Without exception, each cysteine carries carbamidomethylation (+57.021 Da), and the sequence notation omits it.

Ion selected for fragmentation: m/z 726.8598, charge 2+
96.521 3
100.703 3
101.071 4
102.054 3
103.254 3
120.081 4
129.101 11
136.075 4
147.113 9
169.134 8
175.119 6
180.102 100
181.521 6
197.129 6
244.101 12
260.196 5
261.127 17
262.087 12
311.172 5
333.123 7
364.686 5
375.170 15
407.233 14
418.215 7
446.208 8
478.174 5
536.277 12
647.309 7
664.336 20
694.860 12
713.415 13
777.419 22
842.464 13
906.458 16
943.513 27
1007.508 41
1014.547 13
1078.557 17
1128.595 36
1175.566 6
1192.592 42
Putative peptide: LM(ox)NATEIQEM(ox)LK (99%)
Molecular formula: C60H105N15O22S2 | Calculated monoisotopic mass: 1451.7000 Da | Explained intensity: 70% | Bonds covered: 10 of 11 | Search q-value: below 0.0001 | Protein: Eukaryotic translation initiation factor 3 subunit C (TGME49_294620, S8GL66)
Assigned peaks:
m/z 147.11: y1
m/z 260.20: y2
m/z 407.23: y3
m/z 536.28: y4
m/z 664.34: y5
m/z 777.42: y6
m/z 906.46: y7
m/z 1007.51: y8
m/z 1078.56: y9
m/z 1192.59: y10
m/z 261.13: b2
m/z 375.17: b3
m/z 446.21: b4
m/z 129.10: y1-H2O
m/z 647.31: y5-NH3
m/z 842.46: y7-CH4SO
m/z 943.51: y8-CH4SO
m/z 1014.55: y9-CH4SO
m/z 1128.60: y10-CH4SO
m/z 1175.57: y10-NH3
m/z 197.13: b2-CH4SO
m/z 311.17: b3-CH4SO
m/z 418.22: a4
m/z 694.86: precursor-CH4SO(2+)
m/z 262.09: M(ox)N internal
m/z 333.12: M(ox)NA internal
m/z 101.07: immonium Q
m/z 102.05: immonium E

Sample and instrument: The biological source of the sample is Toxoplasma gondii ME49. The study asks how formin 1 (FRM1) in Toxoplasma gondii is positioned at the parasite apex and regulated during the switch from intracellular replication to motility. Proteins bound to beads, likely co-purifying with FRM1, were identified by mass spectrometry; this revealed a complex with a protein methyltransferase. The sample: strain: ME49; extract: in-gel tryptic digest. The protein sample was treated with trypsin for digestion. Acquired on Orbitrap Eclipse.